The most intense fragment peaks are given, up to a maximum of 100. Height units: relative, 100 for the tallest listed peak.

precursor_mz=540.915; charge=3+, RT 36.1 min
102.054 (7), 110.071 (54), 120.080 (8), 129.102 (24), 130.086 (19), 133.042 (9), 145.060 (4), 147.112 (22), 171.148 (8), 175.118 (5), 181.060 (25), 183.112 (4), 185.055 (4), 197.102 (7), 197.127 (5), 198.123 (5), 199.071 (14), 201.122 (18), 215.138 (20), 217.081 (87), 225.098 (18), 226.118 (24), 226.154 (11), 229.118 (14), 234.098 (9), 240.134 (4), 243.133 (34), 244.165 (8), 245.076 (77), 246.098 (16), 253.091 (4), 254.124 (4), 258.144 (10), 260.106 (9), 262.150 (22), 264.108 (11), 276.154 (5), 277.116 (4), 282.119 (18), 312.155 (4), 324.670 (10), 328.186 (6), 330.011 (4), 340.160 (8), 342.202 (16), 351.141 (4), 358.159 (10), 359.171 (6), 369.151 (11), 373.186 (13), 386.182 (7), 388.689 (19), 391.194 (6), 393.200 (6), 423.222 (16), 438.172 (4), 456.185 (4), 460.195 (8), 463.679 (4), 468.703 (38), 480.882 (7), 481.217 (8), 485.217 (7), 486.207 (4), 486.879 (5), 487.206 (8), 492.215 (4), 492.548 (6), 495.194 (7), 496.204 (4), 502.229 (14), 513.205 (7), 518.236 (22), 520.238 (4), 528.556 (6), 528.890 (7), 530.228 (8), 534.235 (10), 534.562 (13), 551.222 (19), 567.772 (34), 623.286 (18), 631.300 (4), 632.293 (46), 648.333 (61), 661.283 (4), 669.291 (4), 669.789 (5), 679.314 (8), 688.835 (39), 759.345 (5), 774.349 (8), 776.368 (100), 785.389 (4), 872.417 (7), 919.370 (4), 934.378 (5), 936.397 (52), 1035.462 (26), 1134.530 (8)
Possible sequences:
1) DELEVVC[Carbamidomethyl]PKC[Carbamidomethyl]ESR - secure, 99%
Formula: C65H109N19O25S2
Theoretical neutral mass: 1619.7283 Da
Bonds covered: 11 of 12
Annotated peaks:
* 102.05 = immonium E
* 133.04 = immonium C(cam)
* 175.12 = y1
* 201.12 = internal-EV-CO
* 215.14 = internal-EL-CO
* 217.08 = a2
* 226.15 = internal-PK
* 229.12 = internal-EV
* 243.13 = internal-EL
* 245.08 = b2
* 260.11 = internal-VC[Carbamidomethyl]
* 262.15 = y2
* 328.19 = internal-EVV
* 340.16 = y5 2+
* 342.20 = internal-LEV
* 358.16 = b3
* 359.17 = internal-VVC[Carbamidomethyl]
* 373.19 = y3-H2O
* 386.18 = internal-C[Carbamidomethyl]PK
* 388.69 = y6 2+
* 391.19 = y3
* 460.20 = y7-NH3 2+
* 468.70 = y7 2+
* 487.21 = b4
* 518.24 = y8 2+
* 551.22 = y4
* 567.77 = y9 2+
* 623.29 = y10-H2O 2+
* 632.29 = y10 2+
* 679.31 = y5
* 688.84 = y11 2+
* 759.35 = y6-NH3
* 776.37 = y6
* 919.37 = y7-NH3
* 936.40 = y7
* 1035.46 = y8
* 1134.53 = y9

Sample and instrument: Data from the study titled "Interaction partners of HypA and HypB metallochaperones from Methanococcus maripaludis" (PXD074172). Sample organism: Methanococcus maripaludis. Experimental condition: material: Strep-Tactin affinity-purified protein complexes. Digested with trypsin. Data were collected on Orbitrap Fusion Lumos.